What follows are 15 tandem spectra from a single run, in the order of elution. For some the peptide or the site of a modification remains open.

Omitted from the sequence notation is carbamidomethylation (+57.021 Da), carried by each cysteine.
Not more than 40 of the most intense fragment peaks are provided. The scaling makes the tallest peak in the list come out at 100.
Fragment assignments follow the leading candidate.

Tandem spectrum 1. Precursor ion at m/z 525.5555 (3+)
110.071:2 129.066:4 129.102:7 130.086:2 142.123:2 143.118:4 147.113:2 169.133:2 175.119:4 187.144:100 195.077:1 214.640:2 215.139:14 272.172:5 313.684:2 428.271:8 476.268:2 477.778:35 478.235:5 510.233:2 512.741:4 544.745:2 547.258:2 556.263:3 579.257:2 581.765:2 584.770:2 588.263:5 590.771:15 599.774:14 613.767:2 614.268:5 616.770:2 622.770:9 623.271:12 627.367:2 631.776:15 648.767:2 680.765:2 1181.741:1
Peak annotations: a2 at 187.144, y11-H3PO4^2 at 631.776, b2 at 215.139, y3 at 428.271, y2 at 272.172, y10-H3PO4^2 at 588.263, y8-CH4SO^2 at 478.235, y1 at 175.119, y8^2 at 510.233, y11-CH4SO^2 at 648.767, y11^2 at 680.765, y9-H3PO4^2 at 544.745, y3^2 at 214.640
Possible sequences:
1. TLSSS[+79.9663]M[+15.9949]EEADRPR | probable, 90%
2. TLSS[+79.9663]SM[+15.9949]EEADRPR | unlikely, 5%

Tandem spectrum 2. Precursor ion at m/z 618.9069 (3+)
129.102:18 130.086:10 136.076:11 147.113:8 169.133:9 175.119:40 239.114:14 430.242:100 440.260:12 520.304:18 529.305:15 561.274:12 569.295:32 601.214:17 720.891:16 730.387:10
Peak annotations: y4 at 430.242, y1 at 175.119, y5 at 529.305, b2 at 239.114, imm. Y at 136.076, y7 at 730.387
Possible sequences:
1. THS[+79.9663]SSNTS[+79.9663]YSNVPASR | unlikely, 10%
2. THSSS[+79.9663]NTS[+79.9663]YSNVPASR | unlikely, 5%
3. THSS[+79.9663]SNTS[+79.9663]YSNVPASR | unlikely, 5%
4. THS[+79.9663]SS[+79.9663]NTSYSNVPASR | unlikely, 5%

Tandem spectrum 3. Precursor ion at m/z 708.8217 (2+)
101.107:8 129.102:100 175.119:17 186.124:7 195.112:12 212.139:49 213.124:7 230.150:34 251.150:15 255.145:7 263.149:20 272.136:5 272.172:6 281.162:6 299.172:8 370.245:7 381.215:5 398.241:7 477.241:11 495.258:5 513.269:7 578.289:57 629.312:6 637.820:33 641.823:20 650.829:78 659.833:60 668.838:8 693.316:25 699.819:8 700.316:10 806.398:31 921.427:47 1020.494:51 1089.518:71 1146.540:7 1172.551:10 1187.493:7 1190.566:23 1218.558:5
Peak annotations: y10-H3PO4 at 1089.518, parent-H3PO4^2 at 659.833, y5 at 578.289, y9 at 1020.494, b2-H2O at 212.139, y8 at 921.427, b2 at 230.150, y7 at 806.398, y6 at 693.316, y11-H3PO4 at 1190.566, y1 at 175.119, y4 at 477.241, parent-H2O^2 iso1 at 700.316, b3-H3PO4 at 299.172, a1 at 101.107, parent-H2O^2 at 699.819, b4-H3PO4 at 398.241, b5-H3PO4 at 513.269, b2-NH3 at 213.124, y10 at 1187.493, y2-NH3 at 272.136
Possible sequences:
1. KTS[+79.9663]VDLDTSTNR | confident, 99%
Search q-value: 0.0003

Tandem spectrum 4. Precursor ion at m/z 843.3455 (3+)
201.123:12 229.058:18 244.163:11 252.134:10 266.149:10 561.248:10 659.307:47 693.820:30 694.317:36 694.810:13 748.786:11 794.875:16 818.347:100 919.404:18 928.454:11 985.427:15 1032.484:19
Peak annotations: y8 at 818.347, y10 at 1032.484, y9 at 919.404, b12^2 at 748.786
Possible sequences:
1. KRNS[+79.9663]NENDDDPMLTPGGDDTEK | possible, 60%

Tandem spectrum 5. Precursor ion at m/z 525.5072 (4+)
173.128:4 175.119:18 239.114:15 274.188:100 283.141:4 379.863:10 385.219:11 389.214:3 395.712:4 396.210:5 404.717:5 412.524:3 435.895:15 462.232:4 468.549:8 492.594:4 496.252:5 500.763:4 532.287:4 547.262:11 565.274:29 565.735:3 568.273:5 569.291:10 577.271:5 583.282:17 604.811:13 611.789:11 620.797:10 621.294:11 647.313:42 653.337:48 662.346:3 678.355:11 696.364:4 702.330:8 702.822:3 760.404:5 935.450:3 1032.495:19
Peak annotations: y2 at 274.188, y12-H3PO4^2 at 653.337, b6-H2O at 565.274, y1 at 175.119, b6 at 583.282, b2 at 239.114, y11-H3PO4^2 at 604.811, RLD internal at 385.219, b7-H2O at 678.355, y10-H3PO4^2 at 569.291, y12^2 at 702.330, y12^3 at 468.549, b5 at 496.252, y9-H3PO4^2 at 500.763, b7 at 696.364, b6-H2O^2 at 283.141, y10^3 at 412.524, y3 at 389.214
Possible sequences:
1. HTTVGSIPAHS[+79.9663]TGRLDDVR | likely, 65%
2. HTTVGSIPAHST[+79.9663]GRLDDVR | unlikely, 30%

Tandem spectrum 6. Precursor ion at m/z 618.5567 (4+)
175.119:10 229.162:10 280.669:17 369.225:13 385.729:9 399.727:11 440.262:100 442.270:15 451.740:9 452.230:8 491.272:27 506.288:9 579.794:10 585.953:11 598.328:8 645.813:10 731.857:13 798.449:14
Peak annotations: y4 at 440.262, b7 at 798.449, y15-H3PO4^2 at 731.857, b7^2 at 399.727, y1 at 175.119, y13-H3PO4^2 at 645.813
Possible sequences:
1. KDSRPTLITANTADHSVGS[+79.9663]PPAR | possible, 50%
2. KDSRPTLITANTADHS[+79.9663]VGSPPAR | unlikely, 5%

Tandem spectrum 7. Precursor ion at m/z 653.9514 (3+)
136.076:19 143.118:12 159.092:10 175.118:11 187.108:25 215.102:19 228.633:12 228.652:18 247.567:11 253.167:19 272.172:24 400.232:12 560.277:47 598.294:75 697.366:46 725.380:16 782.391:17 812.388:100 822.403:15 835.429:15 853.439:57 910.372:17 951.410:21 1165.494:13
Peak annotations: y7-H3PO4 at 812.388, y5-H3PO4 at 598.294, b9-H3PO4 at 853.439, y6-H3PO4 at 697.366, VD-CO internal at 187.108, y2 at 272.172, b9 at 951.410, b2-NH3 at 253.167, VD internal at 215.102, b8-H3PO4 at 782.391, y7 at 910.372, b7-H3PO4 at 725.380, b11 at 1165.494, y3 at 400.232, y1 at 175.118
Possible sequences:
1. IRPASS[+79.9663]MGAVDVES[+79.9663]QPR | possible, 55%
2. IRPAS[+79.9663]SMGAVDVES[+79.9663]QPR | possible, 45%

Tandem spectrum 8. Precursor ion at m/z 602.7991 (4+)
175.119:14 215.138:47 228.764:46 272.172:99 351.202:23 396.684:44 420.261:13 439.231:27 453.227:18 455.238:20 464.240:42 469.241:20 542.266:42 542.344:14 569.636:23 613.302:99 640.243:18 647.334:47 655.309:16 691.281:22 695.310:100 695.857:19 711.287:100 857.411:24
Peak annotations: b6 at 695.310, y6 at 711.287, y6-H3PO4 at 613.302, y2 at 272.172, b11^2 at 647.334, b7^2 at 396.684, y5-H3PO4 at 542.266, b12^3 at 464.240, y4-H3PO4 at 455.238, b12^2 at 695.857, b8^2 at 453.227, y5 at 640.243, y1 at 175.119, KPPP internal at 420.261
Possible sequences:
1. VSQHENPLYKPPPPIASNS[+79.9663]PR | probable, 95%

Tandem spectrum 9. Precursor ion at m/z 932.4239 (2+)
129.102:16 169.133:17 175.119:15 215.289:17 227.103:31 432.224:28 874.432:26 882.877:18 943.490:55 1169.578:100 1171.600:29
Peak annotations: y10 at 1169.578, y8 at 943.490, PE internal at 227.103, y3 at 432.224, y15^2 at 882.877, a2 at 169.133, y1 at 175.119
Possible sequences:
1. VPESTT[+79.9663]PEPLSVDQER | possible, 50%
2. VPES[+79.9663]TTPEPLSVDQER | unlikely, 25%
3. VPEST[+79.9663]TPEPLSVDQER | unlikely, 15%

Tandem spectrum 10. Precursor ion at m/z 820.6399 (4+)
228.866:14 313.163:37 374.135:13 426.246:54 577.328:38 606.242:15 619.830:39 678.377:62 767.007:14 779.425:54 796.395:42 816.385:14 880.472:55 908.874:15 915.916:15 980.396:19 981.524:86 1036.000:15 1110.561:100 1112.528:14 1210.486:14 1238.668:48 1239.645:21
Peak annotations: y10 at 1110.561, y9 at 981.524, y6 at 678.377, y8 at 880.472, b4-H3PO4 at 426.246, y7 at 779.425, y11 at 1238.668, y11^2 at 619.830, y5 at 577.328, b3-H3PO4 at 313.163, b8 at 980.396, b16-H3PO4^2 at 915.916, b10 at 1210.486, parent-NH3^4 at 816.385, b19^3 at 767.007, b10-H3PO4 at 1112.528
Possible sequences:
1. RS[+79.9663]SIPTEETEHEDSHLIKETTTTTTVTR | possible, 50%
2. RSS[+79.9663]IPTEETEHEDSHLIKETTTTTTVTR | possible, 40%

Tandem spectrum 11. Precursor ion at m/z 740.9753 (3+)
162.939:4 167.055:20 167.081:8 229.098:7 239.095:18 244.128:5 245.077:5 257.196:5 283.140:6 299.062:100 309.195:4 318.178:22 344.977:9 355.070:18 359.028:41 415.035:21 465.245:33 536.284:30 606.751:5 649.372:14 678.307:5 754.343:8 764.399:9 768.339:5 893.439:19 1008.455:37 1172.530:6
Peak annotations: y9 at 1008.455, y4 at 465.245, y5 at 536.284, y3 at 318.178, y8 at 893.439, y6 at 649.372, y7 at 764.399, b7-H3PO4 at 768.339, y12^2 at 678.307, b2 at 257.196, y2-NH3 at 244.128
Possible sequences:
1. KKSS[+79.9663]TSS[+79.9663]PSYDEDIAFGNK | unlikely, 20%
2. KKS[+79.9663]STSS[+79.9663]PSYDEDIAFGNK | unlikely, 20%
3. KKSSTS[+79.9663]S[+79.9663]PSYDEDIAFGNK | unlikely, 15%
4. KKSST[+79.9663]SS[+79.9663]PSYDEDIAFGNK | unlikely, 10%

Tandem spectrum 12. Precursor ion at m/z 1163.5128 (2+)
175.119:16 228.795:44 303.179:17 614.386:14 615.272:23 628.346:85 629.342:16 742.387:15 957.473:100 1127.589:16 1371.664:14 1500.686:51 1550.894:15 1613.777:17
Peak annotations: y8 at 957.473, y5 at 628.346, y13 at 1500.686, b8-H3PO4 at 615.272, y2 at 303.179, y14 at 1613.777, y1 at 175.119, y10 at 1127.589, y6 at 742.387, y12 at 1371.664
Possible sequences:
1. STS[+79.9663]AASGAIEDEAVSQNPEVQR | unlikely, 30%
2. STSAAS[+79.9663]GAIEDEAVSQNPEVQR | unlikely, 25%
3. S[+79.9663]TSAASGAIEDEAVSQNPEVQR | unlikely, 15%
4. ST[+79.9663]SAASGAIEDEAVSQNPEVQR | unlikely, 15%

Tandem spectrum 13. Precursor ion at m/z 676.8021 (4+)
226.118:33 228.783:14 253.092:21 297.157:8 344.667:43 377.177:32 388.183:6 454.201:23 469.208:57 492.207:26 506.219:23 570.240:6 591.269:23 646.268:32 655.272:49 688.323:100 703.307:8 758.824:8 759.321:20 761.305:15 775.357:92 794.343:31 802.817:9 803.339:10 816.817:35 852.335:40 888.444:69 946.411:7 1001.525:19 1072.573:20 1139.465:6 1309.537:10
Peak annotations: y6 at 688.323, y7 at 775.357, y8 at 888.444, b11-H3PO4^2 at 655.272, y6^2 at 344.667, b14^2 at 852.335, b13^2 at 816.817, PQ internal at 226.118, y3 at 377.177, y4 at 492.207, y5 at 591.269, b2 at 253.092, y10 at 1072.573, y9 at 1001.525, b14-H3PO4^2 at 803.339, b11-H3PO4 at 1309.537, PQA internal at 297.157, b9 at 1139.465, b9^2 at 570.240, y7^2 at 388.183
Possible sequences:
1. DHDQERQETST[+79.9663]PQAILSPVDSDR | likely, 70%
2. DHDQERQETS[+79.9663]TPQAILSPVDSDR | unlikely, 25%

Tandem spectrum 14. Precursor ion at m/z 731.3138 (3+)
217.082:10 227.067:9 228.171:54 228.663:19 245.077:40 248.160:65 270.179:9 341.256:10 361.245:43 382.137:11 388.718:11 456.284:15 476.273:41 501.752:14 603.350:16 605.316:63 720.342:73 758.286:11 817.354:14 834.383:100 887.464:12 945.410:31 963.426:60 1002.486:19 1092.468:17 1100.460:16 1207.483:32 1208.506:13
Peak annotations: y7 at 834.383, y6 at 720.342, y2 at 248.160, y5 at 605.316, y8 at 963.426, b2 at 228.171, y3 at 361.245, y4 at 476.273, DE internal at 245.077, y8-H2O at 945.410, b9-H3PO4 at 1002.486, y9 at 1092.468, b5 at 603.350, b9 at 1100.460, b4 at 456.284, b9-H3PO4^2 at 501.752, y7-NH3 at 817.354, b8-H3PO4 at 887.464, b3 at 341.256, DE-CO internal at 217.082, DE-H2O internal at 227.067
Possible sequences:
1. VKLDFS[+79.9663]SQDEENDEDLTK | likely, 65%
2. VKLDFSS[+79.9663]QDEENDEDLTK | unlikely, 35%

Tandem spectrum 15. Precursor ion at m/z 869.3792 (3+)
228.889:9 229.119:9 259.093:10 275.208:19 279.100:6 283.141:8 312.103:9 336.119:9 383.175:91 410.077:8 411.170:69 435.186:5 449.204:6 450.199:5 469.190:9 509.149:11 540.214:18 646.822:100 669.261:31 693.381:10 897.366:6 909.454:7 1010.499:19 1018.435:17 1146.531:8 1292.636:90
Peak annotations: y12^2 at 646.822, y12 at 1292.636, b4-H3PO4 at 411.170, b6-H3PO4 at 669.261, y2 at 275.208, y9 at 1010.499, b5-H3PO4 at 540.214, b4 at 509.149, EE internal at 259.093, y6 at 693.381, b3-H3PO4 at 312.103, DYG internal at 336.119, VE internal at 229.119, b3 at 410.077, PGQ internal at 283.141, y8 at 909.454, LDYG internal at 449.204, DY internal at 279.100, b8-H3PO4 at 897.366, DYGV internal at 435.186
Possible sequences:
1. [-17.0265]-QMS[+79.9663]VEELDYGVPGQTTDTTTDKK | probable, 90%
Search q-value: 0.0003

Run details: Origin (species): Caenorhabditis elegans. Sample details: material: whole animals, neuronal proteins labelled by TurboID; genotype: pan-neuronal pkc-1(A160E) gain of function; pan-neuronal TurboID; time: young adult; extract: streptavidin-enriched proteins, phosphopeptides. The digest was prepared with trypsin. The spectra come from Q Exactive HF, and fragmentation was by HCD.